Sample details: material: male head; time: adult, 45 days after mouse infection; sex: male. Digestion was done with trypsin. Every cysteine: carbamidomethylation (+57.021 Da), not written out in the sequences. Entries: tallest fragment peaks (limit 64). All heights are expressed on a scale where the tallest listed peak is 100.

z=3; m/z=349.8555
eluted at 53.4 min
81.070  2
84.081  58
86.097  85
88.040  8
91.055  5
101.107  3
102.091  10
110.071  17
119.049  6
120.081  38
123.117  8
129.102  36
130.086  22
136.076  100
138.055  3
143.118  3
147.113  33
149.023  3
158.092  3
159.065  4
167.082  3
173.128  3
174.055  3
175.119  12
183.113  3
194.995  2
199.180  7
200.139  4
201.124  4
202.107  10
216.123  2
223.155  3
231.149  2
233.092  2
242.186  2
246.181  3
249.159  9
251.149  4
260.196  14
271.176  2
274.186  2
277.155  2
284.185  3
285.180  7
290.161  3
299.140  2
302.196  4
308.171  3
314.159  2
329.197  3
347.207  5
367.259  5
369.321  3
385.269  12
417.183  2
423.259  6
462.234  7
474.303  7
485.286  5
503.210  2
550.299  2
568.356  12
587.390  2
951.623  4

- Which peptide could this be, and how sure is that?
  KAFDYYLK
Conf.: near certain, 99%

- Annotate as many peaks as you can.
  m/z 84.081: immonium K-NH3
m/z 86.097: immonium L/I
m/z 88.040: immonium D
m/z 101.107: a1+
m/z 120.081: immonium F
m/z 129.102: y1-H2O+
m/z 130.086: y1-NH3+
m/z 136.076: immonium Y
m/z 147.113: y1+
m/z 183.113: b2-NH3+
m/z 200.139: b2+
m/z 242.186: y2-H2O+
m/z 249.159: internal YL-CO
m/z 260.196: y2+
m/z 277.155: internal YL
m/z 329.197: b3-H2O+
m/z 347.207: b3+
m/z 423.259: y3+
m/z 462.234: b4+

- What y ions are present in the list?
  y1, y2 and y3.

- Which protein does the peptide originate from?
  Usp domain-containing protein (G4V5S2), residues 31 to 38 (not unique: other genes encoding it, 1).